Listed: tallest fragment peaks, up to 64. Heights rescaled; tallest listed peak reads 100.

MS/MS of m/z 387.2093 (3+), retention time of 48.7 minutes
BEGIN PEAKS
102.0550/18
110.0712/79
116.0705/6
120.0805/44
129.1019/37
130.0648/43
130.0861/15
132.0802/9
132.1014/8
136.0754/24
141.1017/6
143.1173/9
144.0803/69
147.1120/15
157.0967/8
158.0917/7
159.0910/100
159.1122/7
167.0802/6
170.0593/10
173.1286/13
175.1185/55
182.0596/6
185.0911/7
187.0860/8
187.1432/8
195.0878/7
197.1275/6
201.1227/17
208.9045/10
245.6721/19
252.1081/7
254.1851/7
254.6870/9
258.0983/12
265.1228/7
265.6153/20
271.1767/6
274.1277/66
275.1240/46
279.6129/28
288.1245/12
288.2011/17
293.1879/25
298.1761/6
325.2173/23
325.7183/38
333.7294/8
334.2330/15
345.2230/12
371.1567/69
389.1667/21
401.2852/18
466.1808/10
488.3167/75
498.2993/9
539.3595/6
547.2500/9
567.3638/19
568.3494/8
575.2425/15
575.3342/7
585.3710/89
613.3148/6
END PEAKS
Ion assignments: 175.1185 (y1), 288.2011 (y2), 401.2852 (y3), 488.3167 (y4), 585.3710 (y5), 293.1879 (y5^2+), 275.1240 (b2), 389.1667 (b3), 195.0878 (b3^2+), 575.2425 (b4), 288.1245 (b4^2+), 158.0917 (y1-17), 271.1767 (y2-17), 567.3638 (y5-18), 568.3494 (y5-17), 371.1567 (b3-18), 279.6129 (b4-17^2+), 547.2500 (a4), 157.0967 (internal PS-28), 167.0802 (internal PS-18), 173.1286 (internal SL-28), 185.0911 (internal PS), 201.1227 (internal SL), 252.1081 (internal HN), 298.1761 (internal PSL), 110.0712 (immonium H), 159.0910 (immonium W)
Shortlist:
1. HHNWPSLLR (confidence 0.99)
Mods: none
Elemental formula: C53H78N18O12
Theoretical neutral mass: 1158.6047 Da
Error: +1.2 ppm
Explained intensity: 55%
Termini: one end was not made by the enzyme
Stretches of unproven order: none

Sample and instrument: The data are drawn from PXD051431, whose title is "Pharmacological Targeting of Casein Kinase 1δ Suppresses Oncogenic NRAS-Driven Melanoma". Sample species: Homo sapiens. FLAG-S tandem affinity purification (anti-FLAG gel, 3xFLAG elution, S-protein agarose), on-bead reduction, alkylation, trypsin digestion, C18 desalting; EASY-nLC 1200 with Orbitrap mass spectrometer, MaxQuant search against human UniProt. The sample: material: cells; treatment: bait: FLAG-S-USP46; extract: tandem affinity purification (anti-FLAG then S-protein). The proteins had been digested by trypsin. Setup: Q Exactive, HCD.